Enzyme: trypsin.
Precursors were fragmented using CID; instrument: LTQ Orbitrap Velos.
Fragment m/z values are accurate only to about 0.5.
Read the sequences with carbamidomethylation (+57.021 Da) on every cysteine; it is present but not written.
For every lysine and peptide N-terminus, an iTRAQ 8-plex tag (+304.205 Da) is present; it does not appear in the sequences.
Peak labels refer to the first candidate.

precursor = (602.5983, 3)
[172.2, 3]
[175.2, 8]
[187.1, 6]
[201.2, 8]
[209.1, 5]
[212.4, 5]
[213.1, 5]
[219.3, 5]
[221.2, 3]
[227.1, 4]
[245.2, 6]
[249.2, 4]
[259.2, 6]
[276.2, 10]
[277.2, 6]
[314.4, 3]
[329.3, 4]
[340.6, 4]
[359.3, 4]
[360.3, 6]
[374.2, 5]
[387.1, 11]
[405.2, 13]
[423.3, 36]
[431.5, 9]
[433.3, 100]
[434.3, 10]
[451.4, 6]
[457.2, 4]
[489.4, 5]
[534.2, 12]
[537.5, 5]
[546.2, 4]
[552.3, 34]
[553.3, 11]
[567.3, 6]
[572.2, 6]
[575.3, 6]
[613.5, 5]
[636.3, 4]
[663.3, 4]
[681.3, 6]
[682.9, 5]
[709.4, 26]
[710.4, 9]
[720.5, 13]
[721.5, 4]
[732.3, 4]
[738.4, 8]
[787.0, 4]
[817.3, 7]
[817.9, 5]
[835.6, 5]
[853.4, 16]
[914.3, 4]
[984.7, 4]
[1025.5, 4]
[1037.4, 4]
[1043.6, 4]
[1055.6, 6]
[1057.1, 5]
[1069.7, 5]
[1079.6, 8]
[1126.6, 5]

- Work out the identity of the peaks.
  y1 +R 175.2
y2 +T 276.2
y3 +M(ox) 423.3
y4 +E 552.3
y5 +E 681.3
y6 +G 738.4
y7 +D 853.4
b1 +Q 433.3
b3 +FE 709.4
y2-NH3 259.2
y3-H2O 405.2
y4-H2O 534.2
y5-H2O 663.3
b1 13C 434.3
y4 13C 553.3
b3 13C 710.4

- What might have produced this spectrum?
  QFEDEDGEEM(ox)TR - 99%

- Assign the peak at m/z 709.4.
  m/z 709.4 is due to b3, that is, the first 3 residues (QFE), charge 1+.

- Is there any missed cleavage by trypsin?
  Zero missed sites.

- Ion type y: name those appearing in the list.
  y1, y2, y3, y4, y5, y6 and y7.

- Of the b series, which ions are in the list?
  b1 and b3.